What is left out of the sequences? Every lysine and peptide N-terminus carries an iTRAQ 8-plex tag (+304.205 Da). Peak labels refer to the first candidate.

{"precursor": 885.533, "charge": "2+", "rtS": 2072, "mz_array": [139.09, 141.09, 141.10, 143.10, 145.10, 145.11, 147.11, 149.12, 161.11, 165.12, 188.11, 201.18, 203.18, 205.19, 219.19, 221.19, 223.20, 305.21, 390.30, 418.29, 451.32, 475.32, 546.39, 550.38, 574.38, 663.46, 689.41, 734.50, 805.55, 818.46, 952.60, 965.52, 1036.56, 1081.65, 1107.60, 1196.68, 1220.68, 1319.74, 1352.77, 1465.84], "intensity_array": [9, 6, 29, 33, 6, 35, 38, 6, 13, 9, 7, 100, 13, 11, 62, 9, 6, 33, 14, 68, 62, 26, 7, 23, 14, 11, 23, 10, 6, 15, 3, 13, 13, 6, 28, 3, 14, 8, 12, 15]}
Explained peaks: y1 451.32; y2 550.38; y3 663.46; y4 734.50; y5 805.55; y7 1081.65; y8 1196.68; y10 1352.77; b1 418.29; b2 475.32; b3 574.38; b4 689.41; b5 818.46; b6 965.52; b7 1036.56; b8 1107.60; b9 1220.68; b10 1319.74; a1 390.30; a3 546.39; intact tag 305.21
Possible identities:
- IGVDEFAALVK [0.99]
PTMs: only the fixed ones | Share of listed intensity explained: 50% | Cleavages seen: 10 of 10

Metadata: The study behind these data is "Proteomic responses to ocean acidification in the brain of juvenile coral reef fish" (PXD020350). Sample from Acanthochromis polyacanthus. Proteins were subjected to digestion with trypsin. Instrument for these spectra: Q Exactive HF.